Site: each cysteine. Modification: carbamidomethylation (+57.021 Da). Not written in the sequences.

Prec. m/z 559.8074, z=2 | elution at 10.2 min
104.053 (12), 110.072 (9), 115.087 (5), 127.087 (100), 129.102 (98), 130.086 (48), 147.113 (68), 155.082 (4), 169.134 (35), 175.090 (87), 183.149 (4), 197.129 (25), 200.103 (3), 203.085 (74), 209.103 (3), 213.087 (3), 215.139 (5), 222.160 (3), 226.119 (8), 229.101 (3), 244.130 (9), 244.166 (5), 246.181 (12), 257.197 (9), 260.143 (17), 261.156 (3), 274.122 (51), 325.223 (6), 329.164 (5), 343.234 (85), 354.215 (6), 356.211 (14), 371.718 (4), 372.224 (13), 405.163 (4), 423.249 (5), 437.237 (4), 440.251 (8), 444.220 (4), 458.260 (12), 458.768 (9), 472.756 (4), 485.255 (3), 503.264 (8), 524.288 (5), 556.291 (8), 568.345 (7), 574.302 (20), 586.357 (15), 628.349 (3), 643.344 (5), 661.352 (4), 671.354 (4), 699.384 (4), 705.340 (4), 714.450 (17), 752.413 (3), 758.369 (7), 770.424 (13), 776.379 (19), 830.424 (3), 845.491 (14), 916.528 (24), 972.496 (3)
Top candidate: AMAMKKDPVK
Estimated probability: 0.99
Runners-up: none
PTMs: none
Elemental formula: C48H87N13O13S2
Monoisotopic mass: 1117.5988 Da
Precursor error: +1.3 ppm
Intensity explained: 76%
Bond coverage: 9 of 9
Protein's organism: Mus musculus
Measured neutral mass: 1117.600 Da
Order not fixed by the main ion series: none
Peak labels: Imm-M (104.053), y(1)-H2O (129.102), y(1)-NH3 (130.086), y(1) (147.113), PV-CO internal (169.134), a(2) (175.090), PV internal (197.129), b(2) (203.085), DP internal (213.087), KD internal (244.130), y(2) (246.181), KK internal (257.197), MK internal (260.143), b(3) (274.122), y(3)-H2O (325.223), y(3) (343.234), KKD internal (372.224), b(4) (405.163), y(7)++ (423.249), y(4)-H2O (440.251), y(4) (458.260), y(8)++ (458.768), MKKD internal (503.264), y(9)++ (524.288), y(5)-H2O (568.345), y(5) (586.357), b(6)-H2O (643.344), b(6) (661.352), y(6) (714.450), b(7)-H2O (758.369), b(7) (776.379), y(7) (845.491), y(8) (916.528), b(9) (972.496)

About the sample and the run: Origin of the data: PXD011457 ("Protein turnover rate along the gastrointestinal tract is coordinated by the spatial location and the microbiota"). The biological source of the sample is Mus musculus. Sample details: fraction: SAX fraction pH 11. The digest was prepared with trypsin. The fragments were produced by HCD.